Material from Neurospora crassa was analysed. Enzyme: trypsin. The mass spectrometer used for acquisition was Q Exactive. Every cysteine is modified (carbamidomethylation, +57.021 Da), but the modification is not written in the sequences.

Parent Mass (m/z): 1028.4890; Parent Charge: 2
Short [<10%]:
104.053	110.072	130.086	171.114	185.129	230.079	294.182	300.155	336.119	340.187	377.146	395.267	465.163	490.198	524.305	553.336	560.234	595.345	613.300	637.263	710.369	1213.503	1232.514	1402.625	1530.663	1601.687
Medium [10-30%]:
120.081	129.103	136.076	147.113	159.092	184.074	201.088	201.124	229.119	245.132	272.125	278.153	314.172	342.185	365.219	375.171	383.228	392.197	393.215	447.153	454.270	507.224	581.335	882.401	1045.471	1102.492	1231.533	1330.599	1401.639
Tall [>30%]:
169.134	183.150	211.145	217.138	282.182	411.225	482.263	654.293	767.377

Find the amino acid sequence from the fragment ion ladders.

Precursor: m/z 1028.4890; charge: 2+; neutral mass: 2054.963 Da.

The y-ion series, read from the C-terminus, with a start of 19.018 (water plus a proton):
y1 147.113: +128.095 = K
y2 278.153: +131.040 = M
y3 392.197: +114.044 = N
y4 507.224: +115.027 = D
y5 654.293: +147.069 = F
y6 767.377: +113.084 = L/I
y7 882.401: +115.024 = D
y8 1045.471: +163.070 = Y
y9 1102.492: +57.021 = G
y10 1231.533: +129.041 = E
y11 1330.599: +99.066 = V
y12 1401.639: +71.040 = A
From the final y ion to the whole peptide (MH+): 654.33 = a gap of unknown composition

b series (read from the N-terminus; start 1.007, a proton):
b2 245.132: +244.125 = a gap that may be F + P, or L/I + M (this step gives no order)
b3 342.185: +97.053 = P

Joining the ladders at b 342.185 and y 1401.639: 313.15 = a gap of unknown composition

From these steps alone: [244.125 Da]P[313.15 Da]AVEGYDLFDNMK. L stands for leucine or isoleucine, which have the same mass.

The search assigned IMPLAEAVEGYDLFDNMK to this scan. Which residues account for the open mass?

244.125 Da is IM, whose residues add up to 244.125.
313.15 Da is LAE, whose residues add up to 313.164.
The whole peptide comes to 2054.969 Da, against 2054.963 measured.

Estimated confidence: very high, 99%
Peak assignments: y1 (147.113), y2 (278.153), y3 (392.197), y4 (507.224), y5 (654.293), y6 (767.377), y7 (882.401), y8 (1045.471), y9 (1102.492), y10 (1231.533), y11 (1330.599), y12 (1401.639), b2 (245.132), b3 (342.185), y1-18 (129.103), y1-17 (130.086), y3-17 (375.171), y4-17 (490.198), y5-17 (637.263), a2 (217.138), int(AEA) (272.125), int(PLA) (282.182), int(EAV) (300.155), int(LAE) (314.172), int(GYD) (336.119), int(FDN) (377.146), int(PLAE) (411.225), int(EGYD) (465.163), int(PLAEA) (482.263), immonium M (104.053), immonium F (120.081), immonium Y (136.076)